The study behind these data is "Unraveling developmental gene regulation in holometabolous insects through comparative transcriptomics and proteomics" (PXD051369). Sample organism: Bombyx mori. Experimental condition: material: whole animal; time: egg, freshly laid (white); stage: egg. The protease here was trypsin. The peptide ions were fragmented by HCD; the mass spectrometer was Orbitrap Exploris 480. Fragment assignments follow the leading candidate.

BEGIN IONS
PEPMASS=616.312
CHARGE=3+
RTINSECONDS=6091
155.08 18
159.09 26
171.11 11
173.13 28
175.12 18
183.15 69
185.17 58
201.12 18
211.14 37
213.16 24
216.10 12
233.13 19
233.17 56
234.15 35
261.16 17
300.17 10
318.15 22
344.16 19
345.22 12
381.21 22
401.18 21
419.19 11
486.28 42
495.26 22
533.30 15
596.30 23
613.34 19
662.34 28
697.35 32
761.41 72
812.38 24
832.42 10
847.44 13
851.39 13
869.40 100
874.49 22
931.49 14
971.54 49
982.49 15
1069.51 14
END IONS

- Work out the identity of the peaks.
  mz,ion
234.15,y2+ +SK
381.21,y3+ +F
495.26,y4+ +N
596.30,y5+ +T
697.35,y6+ +T
812.38,y7+ +D
869.40,y8+ +G
982.49,y9+ +I
1069.51,y10+ +S
213.16,b2+ +VL
851.39,y8-H2O+
613.34,b6-H2O+
847.44,b8-H2O+
185.17,a2+
318.15,GPY internal
419.19,GPYT internal

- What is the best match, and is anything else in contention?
  VLGPYTFSIGDTTNFSK
Chance of being right: 0.99